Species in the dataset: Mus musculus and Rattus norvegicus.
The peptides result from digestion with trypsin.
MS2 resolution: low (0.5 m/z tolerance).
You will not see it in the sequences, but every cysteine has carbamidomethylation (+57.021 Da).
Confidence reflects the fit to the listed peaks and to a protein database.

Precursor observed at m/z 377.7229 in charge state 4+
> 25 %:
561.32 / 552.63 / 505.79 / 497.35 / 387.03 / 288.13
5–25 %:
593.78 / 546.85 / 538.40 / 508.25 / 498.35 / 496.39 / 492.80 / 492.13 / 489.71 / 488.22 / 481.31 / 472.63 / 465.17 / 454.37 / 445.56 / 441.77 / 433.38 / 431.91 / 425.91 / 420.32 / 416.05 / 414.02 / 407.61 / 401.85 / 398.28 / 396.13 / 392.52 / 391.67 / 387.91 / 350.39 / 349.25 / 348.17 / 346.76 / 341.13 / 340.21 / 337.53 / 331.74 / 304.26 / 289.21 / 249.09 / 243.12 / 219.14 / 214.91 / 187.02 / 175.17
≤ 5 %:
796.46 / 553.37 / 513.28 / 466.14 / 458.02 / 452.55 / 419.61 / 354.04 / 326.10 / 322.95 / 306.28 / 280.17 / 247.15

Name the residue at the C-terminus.
It is arginine (R).

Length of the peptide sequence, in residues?
Residues: 14.

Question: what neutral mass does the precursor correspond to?
M = (m/z − 1.00728) × 4 = 1506.862 Da.

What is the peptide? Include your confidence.
SISVPGTRSHVVLR (confidence 90%) / TINSPLRPNQVIR (confidence 5%)

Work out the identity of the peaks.
288.13,y2
387.03,y3 or b4
407.61,b12+++ or y11+++
561.32,y10++ or b11++

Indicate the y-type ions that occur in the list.
y2.

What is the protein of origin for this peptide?
Collagen alpha-1(XX) chain (Col20a1, A6KM63, Rattus norvegicus), residues 783 to 796; number of other genes with the same peptide: 1.

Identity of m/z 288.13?
The peak at m/z 288.13 is y2: the last 2 residues (LR), charge 1+.

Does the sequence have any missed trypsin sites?
It contains 1, located after R8.